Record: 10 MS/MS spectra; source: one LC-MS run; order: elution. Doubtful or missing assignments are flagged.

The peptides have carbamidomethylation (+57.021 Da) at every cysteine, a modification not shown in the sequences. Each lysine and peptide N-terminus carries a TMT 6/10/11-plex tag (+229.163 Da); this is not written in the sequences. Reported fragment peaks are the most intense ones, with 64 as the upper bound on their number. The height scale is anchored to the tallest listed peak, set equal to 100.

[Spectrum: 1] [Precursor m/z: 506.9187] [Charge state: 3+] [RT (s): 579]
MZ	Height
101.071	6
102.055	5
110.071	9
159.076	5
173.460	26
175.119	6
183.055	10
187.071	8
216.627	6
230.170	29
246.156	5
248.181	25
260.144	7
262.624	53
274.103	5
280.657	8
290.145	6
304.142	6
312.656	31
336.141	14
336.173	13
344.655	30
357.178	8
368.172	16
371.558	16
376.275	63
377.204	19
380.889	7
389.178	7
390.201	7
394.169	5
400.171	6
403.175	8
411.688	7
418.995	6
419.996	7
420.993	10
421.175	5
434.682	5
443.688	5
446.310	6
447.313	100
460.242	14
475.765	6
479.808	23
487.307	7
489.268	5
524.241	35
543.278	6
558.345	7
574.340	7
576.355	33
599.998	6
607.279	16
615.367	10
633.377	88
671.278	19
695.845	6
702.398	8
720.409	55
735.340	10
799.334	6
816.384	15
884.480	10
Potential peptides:
1. MM[Dioxidation]M[Oxidation]QSGEAK 0.45
2. M[Dioxidation]MM[Oxidation]QSGEAK 0.45
Assigned peaks (top candidate): 101.071: imm Q, 102.055: imm E, 159.076: int. GE-CO, 187.071: int. GE, 230.170: whole tag, 274.103: int. SGE, 376.275: y(1), 447.313: y(2), 524.241: b(2), 558.345: y(3)-H2O, 576.355: y(3), 607.279: b(3)-CH4SO, 615.367: y(4)-H2O, 633.377: y(4), 671.278: b(3), 702.398: y(5)-H2O, 720.409: y(5), 735.340: b(4)-CH4SO, 799.334: b(4)

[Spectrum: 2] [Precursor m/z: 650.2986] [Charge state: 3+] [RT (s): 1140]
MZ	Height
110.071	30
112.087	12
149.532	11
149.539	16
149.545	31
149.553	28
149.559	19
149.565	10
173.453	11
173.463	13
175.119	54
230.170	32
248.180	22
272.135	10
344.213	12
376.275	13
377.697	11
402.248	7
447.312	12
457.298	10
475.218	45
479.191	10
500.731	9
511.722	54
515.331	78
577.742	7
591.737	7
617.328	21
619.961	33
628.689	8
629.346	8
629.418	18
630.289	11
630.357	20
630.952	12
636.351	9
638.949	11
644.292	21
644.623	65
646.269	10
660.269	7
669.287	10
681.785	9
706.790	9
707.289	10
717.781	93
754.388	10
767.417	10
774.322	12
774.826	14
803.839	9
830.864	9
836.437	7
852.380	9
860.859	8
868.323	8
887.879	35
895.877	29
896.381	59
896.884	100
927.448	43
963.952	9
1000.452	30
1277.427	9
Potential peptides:
1. NLCHMDCHDLLNR plus a sodium ion in place of a proton (+21.982 Da), site not determined 0.90
Assigned peaks: 110.071: imm H, 112.087: imm R-NH3, 175.119: y(1), 230.170: whole tag, 272.135: y(2)-NH3, 344.213: b(1), 377.697: b(4)++, 402.248: y(3), 457.298: b(2), 511.722: b(6)++, 515.331: y(4), 591.737: b(7)++, 617.328: b(3), 630.357: y(5), 644.292: precursor-H2O+++, 644.623: precursor-NH3+++, 660.269: b(8)++, 717.781: b(9)++, 754.388: b(4), 767.417: y(6), 774.322: b(10)++, 774.826: b(10)++ isotope, 830.864: b(11)++, 887.879: b(12)++, 927.448: y(7)

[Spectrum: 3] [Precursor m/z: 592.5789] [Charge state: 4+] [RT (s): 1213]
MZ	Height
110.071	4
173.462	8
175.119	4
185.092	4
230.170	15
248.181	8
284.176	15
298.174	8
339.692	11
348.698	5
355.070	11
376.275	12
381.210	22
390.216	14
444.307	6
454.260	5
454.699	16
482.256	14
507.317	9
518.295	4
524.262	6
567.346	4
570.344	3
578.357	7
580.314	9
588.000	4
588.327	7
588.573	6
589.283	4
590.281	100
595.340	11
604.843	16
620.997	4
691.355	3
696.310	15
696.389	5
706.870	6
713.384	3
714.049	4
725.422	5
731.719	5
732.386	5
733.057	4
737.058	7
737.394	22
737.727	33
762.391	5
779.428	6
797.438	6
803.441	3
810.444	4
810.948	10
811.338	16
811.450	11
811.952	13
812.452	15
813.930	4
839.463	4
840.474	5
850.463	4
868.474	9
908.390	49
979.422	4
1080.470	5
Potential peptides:
1. GMGDPKN[Deamidated]RNVNFAMK 0.85
Calculated monoisotopic mass: 2366.2807 Da
Order taken from the database: G1-D4, P5-N7, R8-V10
Assigned peaks: 230.170: whole tag, 376.275: y(1), 507.317: y(2), 570.344: int. DPK, 578.357: y(3), 580.314: b(7)++, 588.327: precursor-NH3++++, 588.573: precursor-NH3++++ isotope, 590.281: b(4), 604.843: y(8)++, 620.997: b(13)+++, 706.870: b(9)-NH3++, 725.422: y(4), 839.463: y(5)

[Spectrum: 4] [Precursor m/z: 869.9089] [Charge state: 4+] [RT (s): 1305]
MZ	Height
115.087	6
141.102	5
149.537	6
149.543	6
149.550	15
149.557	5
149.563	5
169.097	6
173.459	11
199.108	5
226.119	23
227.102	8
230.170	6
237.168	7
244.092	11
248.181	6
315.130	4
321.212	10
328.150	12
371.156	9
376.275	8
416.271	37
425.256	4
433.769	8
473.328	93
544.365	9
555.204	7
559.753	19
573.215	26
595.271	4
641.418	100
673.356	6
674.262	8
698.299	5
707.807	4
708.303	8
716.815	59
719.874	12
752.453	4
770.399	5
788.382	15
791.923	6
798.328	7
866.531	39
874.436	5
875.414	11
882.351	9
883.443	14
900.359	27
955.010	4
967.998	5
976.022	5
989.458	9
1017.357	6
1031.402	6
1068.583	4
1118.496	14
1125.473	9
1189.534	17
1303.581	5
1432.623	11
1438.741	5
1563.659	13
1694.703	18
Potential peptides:
1. SVPCDSNEANEMM[Oxidation]PETPTGDSDPQPAPK at M+1 0.80
2. SVPCDSNEANEM[Oxidation]MPETPTGDSDPQPAPK at M+1 0.05
Assigned peaks (top candidate): 141.102: int. PA-CO, 169.097: int. PA, 199.108: int. TP, 226.119: int. PQ, 227.102: int. PE, 230.170: whole tag, 237.168: y(2)++, 244.092: int. NE, 315.130: int. NEA, 321.212: y(4)++, 328.150: int. PET, 371.156: int. PTGD, 376.275: y(1), 416.271: b(2), 425.256: y(6)-NH3++, 433.769: y(6)++, 473.328: y(2), 544.365: y(3), 573.215: int. PTGDSD, 641.418: y(4), 673.356: b(4), 719.874: y(12)++, 752.453: y(5)-NH3, 770.399: y(13)++, 788.382: b(5), 866.531: y(6), 874.436: y(15)-H2O++, 875.414: b(6), 883.443: y(15)++, 989.458: b(7), 1068.583: y(8), 1118.496: b(8), 1189.534: b(9), 1303.581: b(10), 1432.623: b(11), 1438.741: y(12), 1563.659: b(12)

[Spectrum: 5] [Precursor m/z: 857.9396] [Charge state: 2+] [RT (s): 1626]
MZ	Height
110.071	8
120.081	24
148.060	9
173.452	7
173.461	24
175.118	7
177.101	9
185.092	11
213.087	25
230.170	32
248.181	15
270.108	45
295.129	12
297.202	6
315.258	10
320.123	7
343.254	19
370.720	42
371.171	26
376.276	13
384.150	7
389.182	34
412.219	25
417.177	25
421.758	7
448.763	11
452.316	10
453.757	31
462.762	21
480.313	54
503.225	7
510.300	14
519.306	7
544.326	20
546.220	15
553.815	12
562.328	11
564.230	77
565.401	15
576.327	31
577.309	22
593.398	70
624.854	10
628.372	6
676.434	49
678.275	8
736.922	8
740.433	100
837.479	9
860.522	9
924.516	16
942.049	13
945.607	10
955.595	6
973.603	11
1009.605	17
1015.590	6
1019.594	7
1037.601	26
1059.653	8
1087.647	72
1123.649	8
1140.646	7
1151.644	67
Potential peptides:
1. IHIM[Oxidation]PSLNPDGFE 0.99
Calculated monoisotopic mass: 1713.8599 Da
Order taken from the database: D10-G11
Assigned peaks: 110.071: imm H, 120.081: imm F, 148.060: y(1), 185.092: int. PS, 213.087: int. PD, 230.170: whole tag, 270.108: int. PDG, 295.129: y(2), 315.258: a(1), 320.123: int. DGF, 343.254: b(1), 384.150: int. NPDG, 412.219: int. PSLN, 417.177: int. PDGF, 452.316: a(2), 453.757: b(6)-H2O++, 462.762: b(6)++, 480.313: b(2), 510.300: b(7)-H2O++, 519.306: b(7)++, 546.220: y(5)-H2O, 564.230: y(5), 565.401: a(3), 576.327: b(8)++, 593.398: b(3), 624.854: b(9)++, 676.434: b(4)-CH4SO, 678.275: y(6), 740.433: b(4), 837.479: b(5), 860.522: b(6)-CH4SO, 924.516: b(6), 973.603: b(7)-CH4SO, 1009.605: a(7), 1019.594: b(7)-H2O, 1037.601: b(7), 1087.647: b(8)-CH4SO, 1123.649: a(8), 1151.644: b(8)

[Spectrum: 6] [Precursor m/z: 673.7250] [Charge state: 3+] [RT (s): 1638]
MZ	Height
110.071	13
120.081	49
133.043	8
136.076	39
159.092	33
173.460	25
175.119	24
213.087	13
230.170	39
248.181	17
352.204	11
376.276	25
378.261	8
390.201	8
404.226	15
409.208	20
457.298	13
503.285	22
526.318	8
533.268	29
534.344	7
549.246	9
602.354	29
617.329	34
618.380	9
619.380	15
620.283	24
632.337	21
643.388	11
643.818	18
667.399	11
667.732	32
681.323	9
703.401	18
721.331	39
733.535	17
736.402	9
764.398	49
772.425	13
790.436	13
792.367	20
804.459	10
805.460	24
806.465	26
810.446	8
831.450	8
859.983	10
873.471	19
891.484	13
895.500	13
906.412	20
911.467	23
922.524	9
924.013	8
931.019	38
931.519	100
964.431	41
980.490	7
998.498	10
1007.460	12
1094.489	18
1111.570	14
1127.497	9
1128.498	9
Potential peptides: unidentified

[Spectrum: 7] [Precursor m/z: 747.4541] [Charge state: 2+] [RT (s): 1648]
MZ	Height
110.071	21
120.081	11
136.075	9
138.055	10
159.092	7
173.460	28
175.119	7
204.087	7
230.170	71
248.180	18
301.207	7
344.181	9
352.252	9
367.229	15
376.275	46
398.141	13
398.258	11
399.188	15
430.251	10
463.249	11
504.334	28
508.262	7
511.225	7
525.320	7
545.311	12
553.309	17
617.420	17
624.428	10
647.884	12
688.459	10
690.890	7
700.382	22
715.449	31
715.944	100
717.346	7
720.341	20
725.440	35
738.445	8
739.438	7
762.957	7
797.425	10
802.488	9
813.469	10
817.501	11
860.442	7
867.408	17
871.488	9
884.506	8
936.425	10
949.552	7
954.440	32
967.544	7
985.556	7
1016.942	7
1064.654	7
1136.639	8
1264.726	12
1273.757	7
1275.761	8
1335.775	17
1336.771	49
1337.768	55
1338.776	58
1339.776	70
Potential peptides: not identified

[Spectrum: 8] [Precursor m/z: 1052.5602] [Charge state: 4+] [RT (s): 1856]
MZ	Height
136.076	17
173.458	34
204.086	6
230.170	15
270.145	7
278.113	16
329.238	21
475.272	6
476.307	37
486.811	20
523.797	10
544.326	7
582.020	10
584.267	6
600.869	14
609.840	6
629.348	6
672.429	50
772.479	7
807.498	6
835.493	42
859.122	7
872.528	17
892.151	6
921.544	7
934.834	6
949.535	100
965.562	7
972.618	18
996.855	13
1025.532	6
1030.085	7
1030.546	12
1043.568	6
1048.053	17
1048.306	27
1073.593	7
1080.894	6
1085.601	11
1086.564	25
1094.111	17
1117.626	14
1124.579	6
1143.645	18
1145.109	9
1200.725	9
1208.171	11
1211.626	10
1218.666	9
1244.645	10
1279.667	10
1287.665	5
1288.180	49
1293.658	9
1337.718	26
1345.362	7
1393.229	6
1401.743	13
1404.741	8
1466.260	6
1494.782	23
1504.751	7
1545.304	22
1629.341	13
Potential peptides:
1. VFPVYNPATGEQVCEVQEADKADIDKAVQAAR at M+1 0.99
Calculated monoisotopic mass: 4205.2035 Da
Order taken from the database: P3-V4, P7-A8, A19-D20, K21-D23, I24-D25, K26-A27, V28-R32
Assigned peaks: 136.076: imm Y, 230.170: whole tag, 270.145: int. PAT, 278.113: int. YN, 329.238: b(1), 476.307: b(2), 486.811: y(7)++, 544.326: y(5), 582.020: y(12)+++, 584.267: int. PATGEQ, 600.869: y(9)++, 672.429: b(4), 807.498: a(5), 835.493: b(5), 859.122: y(19)+++, 872.528: y(12)++, 892.151: y(20)+++, 921.544: a(6), 934.834: y(21)+++, 949.535: b(6), 965.562: y(14)++, 972.618: y(7), 996.855: y(23)+++, 1030.085: y(15)++, 1030.546: y(24)+++, 1048.053: precursor-NH3++++, 1048.306: precursor-NH3++++ isotope, 1085.601: y(16)-NH3++, 1086.564: y(26)+++, 1094.111: y(16)++, 1117.626: b(8), 1124.579: y(27)+++, 1143.645: y(17)++, 1200.725: y(9), 1208.171: y(18)++, 1218.666: b(9), 1279.667: y(19)-NH3++, 1288.180: y(19)++, 1337.718: y(20)++, 1393.229: y(21)-NH3++, 1401.743: y(21)++, 1404.741: b(11), 1466.260: y(22)++, 1494.782: y(23)++, 1545.304: y(24)++, 1629.341: y(26)++

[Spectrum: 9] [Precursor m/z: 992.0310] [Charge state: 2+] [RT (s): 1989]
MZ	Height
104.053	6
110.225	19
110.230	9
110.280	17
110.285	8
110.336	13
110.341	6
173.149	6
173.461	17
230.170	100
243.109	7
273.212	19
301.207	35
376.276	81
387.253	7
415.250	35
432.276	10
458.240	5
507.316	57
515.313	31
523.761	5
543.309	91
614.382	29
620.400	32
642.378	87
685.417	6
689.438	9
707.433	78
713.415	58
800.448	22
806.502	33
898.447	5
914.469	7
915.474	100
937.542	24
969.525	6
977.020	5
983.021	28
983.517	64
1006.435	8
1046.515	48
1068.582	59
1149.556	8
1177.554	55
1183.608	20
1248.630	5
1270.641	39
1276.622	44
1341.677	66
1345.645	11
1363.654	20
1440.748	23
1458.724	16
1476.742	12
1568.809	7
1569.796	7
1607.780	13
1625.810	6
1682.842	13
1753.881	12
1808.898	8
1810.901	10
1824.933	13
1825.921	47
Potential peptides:
1. ANQVASDMMVSLMK 0.99
Calculated monoisotopic mass: 1982.0405 Da
Order taken from the database: none
Assigned peaks: 104.053: imm M, 230.170: whole tag, 243.109: int. NQ, 273.212: a(1), 301.207: b(1), 376.276: y(1), 387.253: a(2), 415.250: b(2), 507.316: y(2), 515.313: a(3), 543.309: b(3), 614.382: a(4), 620.400: y(3), 642.378: b(4), 685.417: a(5), 707.433: y(4), 713.415: b(5), 800.448: b(6), 806.502: y(5), 898.447: b(7)-NH3, 915.474: b(7), 937.542: y(6), 983.021: precursor-H2O++, 983.517: precursor-NH3++, 1046.515: b(8), 1068.582: y(7), 1149.556: a(9), 1177.554: b(9), 1183.608: y(8), 1248.630: a(10), 1270.641: y(9), 1276.622: b(10), 1341.677: y(10), 1345.645: b(11)-H2O, 1363.654: b(11), 1440.748: y(11), 1458.724: b(12)-H2O, 1476.742: b(12), 1568.809: y(12), 1607.780: b(13), 1682.842: y(13)

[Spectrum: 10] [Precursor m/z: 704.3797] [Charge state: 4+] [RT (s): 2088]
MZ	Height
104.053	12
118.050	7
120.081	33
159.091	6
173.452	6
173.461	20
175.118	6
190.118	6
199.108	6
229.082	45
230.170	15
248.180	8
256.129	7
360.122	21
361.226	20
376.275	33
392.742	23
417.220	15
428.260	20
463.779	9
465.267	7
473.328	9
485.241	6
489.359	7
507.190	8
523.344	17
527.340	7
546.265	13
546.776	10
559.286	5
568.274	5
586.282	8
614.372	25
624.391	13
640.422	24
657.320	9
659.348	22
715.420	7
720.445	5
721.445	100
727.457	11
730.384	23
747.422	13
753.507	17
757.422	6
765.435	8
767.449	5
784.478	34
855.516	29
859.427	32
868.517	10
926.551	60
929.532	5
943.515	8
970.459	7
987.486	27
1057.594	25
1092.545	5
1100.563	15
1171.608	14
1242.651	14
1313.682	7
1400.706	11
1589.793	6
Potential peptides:
1. PSSLLGAAMPASTSAAALQEALENAGR at M+1 0.90
Calculated monoisotopic mass: 2812.4592 Da
Order taken from the database: P1-L4, P10-T13, N24-G26
Assigned peaks: 104.053: imm M, 175.118: y(1), 230.170: whole tag, 256.129: int. PAS, 417.220: y(4), 485.241: y(9)-H2O++, 546.265: y(5), 614.372: b(4), 659.348: y(6), 727.457: b(5), 730.384: y(7), 784.478: b(6), 855.516: b(7), 859.427: y(8), 926.551: b(8), 970.459: y(9)-NH3, 987.486: y(9), 1057.594: b(9), 1100.563: y(10), 1171.608: y(11), 1242.651: y(12), 1313.682: y(13), 1400.706: y(14)

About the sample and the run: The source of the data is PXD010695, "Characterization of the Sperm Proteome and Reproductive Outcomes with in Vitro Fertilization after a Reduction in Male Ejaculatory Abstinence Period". Species sampled: Homo sapiens. The sample: material: sperm from semen; clinical group: normal. Digestion: trypsin. MS2 spectra: HCD, acquired on Orbitrap Fusion.